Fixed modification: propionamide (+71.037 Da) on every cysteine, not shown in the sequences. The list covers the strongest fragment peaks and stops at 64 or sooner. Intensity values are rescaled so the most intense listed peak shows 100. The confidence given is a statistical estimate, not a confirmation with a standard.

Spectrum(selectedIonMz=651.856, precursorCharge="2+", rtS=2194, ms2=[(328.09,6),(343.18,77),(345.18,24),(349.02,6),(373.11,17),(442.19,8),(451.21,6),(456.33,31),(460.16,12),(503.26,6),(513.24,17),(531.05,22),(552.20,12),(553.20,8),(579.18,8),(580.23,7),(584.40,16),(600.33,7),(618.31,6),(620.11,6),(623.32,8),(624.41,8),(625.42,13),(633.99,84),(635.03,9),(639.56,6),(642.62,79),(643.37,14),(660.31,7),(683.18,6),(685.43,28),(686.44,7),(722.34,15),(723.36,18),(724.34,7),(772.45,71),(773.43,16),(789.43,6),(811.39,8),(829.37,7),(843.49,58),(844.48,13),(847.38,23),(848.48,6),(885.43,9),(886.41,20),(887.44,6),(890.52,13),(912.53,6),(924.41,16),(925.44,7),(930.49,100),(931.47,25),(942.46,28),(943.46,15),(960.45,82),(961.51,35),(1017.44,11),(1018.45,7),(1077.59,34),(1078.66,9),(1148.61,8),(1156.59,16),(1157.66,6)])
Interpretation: GPAFSASTQIPVK
Reliability: 99%
Other candidates: none close
Elemental formula: C59H95N15O18; Calculated mass: 1301.6980 Da; Intensity explained: 70%; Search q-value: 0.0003
Annotation: 343.18 [y3]; 345.18 [a4]; 373.11 [b4]; 442.19 [b5-H2O]; 456.33 [y4]; 460.16 [b5]; 503.26 [a6]; 513.24 [b6-H2O]; 584.40 [y5]; 600.33 [b7-H2O]; 618.31 [b7]; 623.32 [y12^2+]; 642.62 [parent-H2O^2+]; 685.43 [y6]; 686.44 [y6 isotope]; 772.45 [y7]; 773.43 [y7 isotope]; 829.37 [b9-H2O]; 843.49 [y8]; 844.48 [y8 isotope]; 847.38 [b9]; 848.48 [b9 isotope]; 912.53 [y9-H2O]; 930.49 [y9]; 931.47 [y9 isotope]; 942.46 [b10-H2O]; 960.45 [b10]; 961.51 [b10 isotope]; 1077.59 [y10]; 1078.66 [y10 isotope]; 1148.61 [y11]; 1156.59 [b12]; 1157.66 [b12 isotope]

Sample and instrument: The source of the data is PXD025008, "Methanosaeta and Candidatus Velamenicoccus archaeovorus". Sample details: run type: fraction series; organism: Methanosaeta and Candidatus Velamenicoccus archaeovorus (enrichment culture); material: cells; medium: methanogenic medium with limonene as carbon source; fraction: gel slice 02. Proteins were cut into peptides with trypsin. MS instrument: LTQ Orbitrap Velos | fragmentation: CID. Expect fragment mass errors of up to 0.5 m/z.